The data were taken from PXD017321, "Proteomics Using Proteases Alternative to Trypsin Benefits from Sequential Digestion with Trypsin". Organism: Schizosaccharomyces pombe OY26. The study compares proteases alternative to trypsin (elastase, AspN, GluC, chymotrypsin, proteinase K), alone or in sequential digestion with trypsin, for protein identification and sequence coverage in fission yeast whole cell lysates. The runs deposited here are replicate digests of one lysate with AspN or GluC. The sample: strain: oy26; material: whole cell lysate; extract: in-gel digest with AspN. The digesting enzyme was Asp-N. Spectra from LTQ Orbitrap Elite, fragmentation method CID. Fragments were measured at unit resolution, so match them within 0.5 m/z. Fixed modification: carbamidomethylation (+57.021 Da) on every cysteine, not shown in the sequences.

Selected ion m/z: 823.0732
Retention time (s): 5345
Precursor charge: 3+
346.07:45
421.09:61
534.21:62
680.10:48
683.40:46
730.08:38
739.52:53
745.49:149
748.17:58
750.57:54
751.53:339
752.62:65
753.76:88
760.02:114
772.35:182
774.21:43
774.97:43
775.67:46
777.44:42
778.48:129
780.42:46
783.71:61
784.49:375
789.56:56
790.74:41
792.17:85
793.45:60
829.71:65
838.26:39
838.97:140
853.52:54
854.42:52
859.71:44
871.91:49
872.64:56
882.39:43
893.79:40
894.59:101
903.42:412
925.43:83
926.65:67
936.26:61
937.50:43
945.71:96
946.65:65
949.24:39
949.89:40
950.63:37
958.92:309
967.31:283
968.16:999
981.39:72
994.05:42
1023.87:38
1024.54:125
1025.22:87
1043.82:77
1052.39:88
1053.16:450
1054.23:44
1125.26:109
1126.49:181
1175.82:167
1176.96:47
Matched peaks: 903.42 = y17++ | 784.49 = b22+++ | 751.53 = y21+++ | 967.31 = y18++ | 1126.49 = y21++ | 1175.82 = b22++ | 1125.26 = b21++ | 753.76 = y14++ | 792.17 = b7 | 534.21 = b5 | 421.09 = b4 | 680.10 = y13++
Match: DTFGIEEGLM(+15.99)TTVHATTATQKTV (confidence 0.99)
Modified residues: oxidation on M10
Precursor error: +1.2 ppm
Backbone bonds with an ion: 9 of 22
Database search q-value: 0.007
Observed mass: 2466.198 Da
Residues whose order the peaks leave open: D1-T2, F3-G4, G8-L9, T11-K21